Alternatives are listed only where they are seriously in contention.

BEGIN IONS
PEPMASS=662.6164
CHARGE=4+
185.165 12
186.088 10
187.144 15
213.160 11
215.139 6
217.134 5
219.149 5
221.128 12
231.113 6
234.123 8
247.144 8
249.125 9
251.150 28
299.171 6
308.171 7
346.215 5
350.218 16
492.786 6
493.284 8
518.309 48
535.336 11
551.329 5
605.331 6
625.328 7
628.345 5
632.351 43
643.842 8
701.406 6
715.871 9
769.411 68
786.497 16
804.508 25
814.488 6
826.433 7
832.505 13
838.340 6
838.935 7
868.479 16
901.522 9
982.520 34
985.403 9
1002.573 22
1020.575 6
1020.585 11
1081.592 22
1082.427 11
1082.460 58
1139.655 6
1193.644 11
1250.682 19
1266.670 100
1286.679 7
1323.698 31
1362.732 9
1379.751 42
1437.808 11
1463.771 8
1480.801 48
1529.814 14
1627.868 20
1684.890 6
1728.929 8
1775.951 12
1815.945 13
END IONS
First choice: LHVK[Carbamidomethyl]PSISTFTLGQVNVHNPFVR
How sure: moderate, 75%
Measured neutral mass: 2646.436 Da
Identified fragments:
518.309	y4
632.351	y5
769.411	y6
868.479	y7
982.520	y8
1081.592	y9
605.331	y10(2+)
1266.670	y11
1379.751	y12
1480.801	y13
1627.868	y14
1728.929	y15
1815.945	y16
251.150	b2
350.218	b3
535.336	b4
832.505	b7
1020.585	b9
625.328	y11-NH3(2+)
1362.732	y12-NH3
1463.771	y13-NH3
701.406	b6-H2O
814.488	b7-H2O
901.522	b8-H2O
1002.573	b9-H2O
1250.682	b11-H2O
804.508	a7
186.088	int. GQ
187.144	int. TL-CO
215.139	int. TL
219.149	int. FV-CO
221.128	int. TF-CO
231.113	int. TF-H2O
247.144	int. FV
249.125	int. TF
299.171	int. LGQ

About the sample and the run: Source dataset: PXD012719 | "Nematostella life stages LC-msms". The sample analysed here came from Nematostella vectensis. The protease used was trypsin. Data were collected on Q Exactive. Multiply charged fragments may be listed at their singly charged m/z, since the data were charge-deconvoluted.